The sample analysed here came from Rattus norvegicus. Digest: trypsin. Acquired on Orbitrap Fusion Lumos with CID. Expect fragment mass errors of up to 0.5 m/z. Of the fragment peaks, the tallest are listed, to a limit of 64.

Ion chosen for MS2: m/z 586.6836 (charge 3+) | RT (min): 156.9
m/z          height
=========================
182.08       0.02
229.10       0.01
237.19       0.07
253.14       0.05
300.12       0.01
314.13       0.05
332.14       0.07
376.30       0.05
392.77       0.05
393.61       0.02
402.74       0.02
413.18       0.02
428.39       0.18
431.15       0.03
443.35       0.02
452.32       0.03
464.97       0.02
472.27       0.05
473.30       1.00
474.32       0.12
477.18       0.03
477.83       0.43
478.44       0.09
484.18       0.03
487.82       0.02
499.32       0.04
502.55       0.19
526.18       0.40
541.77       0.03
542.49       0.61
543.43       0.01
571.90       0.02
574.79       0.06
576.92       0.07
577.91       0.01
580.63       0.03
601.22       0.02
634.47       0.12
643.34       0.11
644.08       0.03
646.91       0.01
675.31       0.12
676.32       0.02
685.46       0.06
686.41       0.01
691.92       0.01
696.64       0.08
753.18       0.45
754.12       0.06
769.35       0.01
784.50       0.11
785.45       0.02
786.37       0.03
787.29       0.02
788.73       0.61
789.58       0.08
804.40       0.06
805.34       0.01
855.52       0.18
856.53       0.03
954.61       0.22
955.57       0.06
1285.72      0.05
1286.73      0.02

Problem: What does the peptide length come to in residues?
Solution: 13 residues long.

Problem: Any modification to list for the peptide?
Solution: Yes - a TMT 6/10/11-plex tag on the N-terminus and a TMT 6/10/11-plex tag on K13.

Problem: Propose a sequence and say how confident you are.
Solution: (tmt)-VGISVVAVESDPK(tmt) 99%

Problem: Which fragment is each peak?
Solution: y2^2+ 237.19, y1 376.30, b6^2+ 392.77, b7^2+ 428.39, y6^2+ 452.32, y2 473.30, y2 M+1 474.32, b8^2+ 477.83, b3 499.32, b9^2+ 542.49, b10-H2O^2+ 576.92, b11-H2O^2+ 634.47, b11^2+ 643.34, y4 675.31, y4 M+1 676.32, b5 685.46, b5 M+1 686.41, b6 784.50, b6 M+1 785.45, y5-H2O 786.37, y5-H2O M+1 787.29, y5 804.40, y5 M+1 805.34, b7 855.52, b7 M+1 856.53, b8 954.61, b8 M+1 955.57, b11 1285.72, b11 M+1 1286.73

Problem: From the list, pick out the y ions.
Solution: y1, y2, y4, y5 and y6.

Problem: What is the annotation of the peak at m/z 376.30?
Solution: The signal at m/z 376.30 corresponds to y1, namely the last residue (K), charge 1+.

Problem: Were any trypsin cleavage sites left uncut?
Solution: Zero.